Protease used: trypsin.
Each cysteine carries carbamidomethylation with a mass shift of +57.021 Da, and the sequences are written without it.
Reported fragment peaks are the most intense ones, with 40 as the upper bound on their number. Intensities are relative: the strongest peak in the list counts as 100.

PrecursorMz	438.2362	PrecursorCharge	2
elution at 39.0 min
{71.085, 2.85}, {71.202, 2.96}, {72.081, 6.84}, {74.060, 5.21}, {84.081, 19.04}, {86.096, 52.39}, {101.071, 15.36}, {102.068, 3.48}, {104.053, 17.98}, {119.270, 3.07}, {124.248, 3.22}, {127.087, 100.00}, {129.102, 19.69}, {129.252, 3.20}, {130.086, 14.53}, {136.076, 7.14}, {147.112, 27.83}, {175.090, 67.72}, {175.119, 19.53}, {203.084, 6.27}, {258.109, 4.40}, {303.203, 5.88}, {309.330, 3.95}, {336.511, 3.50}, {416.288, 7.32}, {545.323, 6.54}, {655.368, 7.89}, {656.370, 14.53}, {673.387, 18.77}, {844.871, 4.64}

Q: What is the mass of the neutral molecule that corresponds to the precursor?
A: Take the m/z, subtract 1.00728, multiply what remains by 2, and you get 874.458 Da.

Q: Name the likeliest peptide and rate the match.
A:
  AMQEIGVK - 99%

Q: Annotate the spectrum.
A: 72.081 (Imm-V); 84.081 (Imm-K-NH3); 86.096 (Imm-L/I); 101.071 (Imm-Q); 104.053 (Imm-M); 129.102 (y1-H2O); 130.086 (y1-NH3); 147.112 (y1); 175.090 (a2); 203.084 (b2); 258.109 (internal QE); 303.203 (y3); 416.288 (y4); 545.323 (y5); 655.368 (y6-H2O); 673.387 (y6)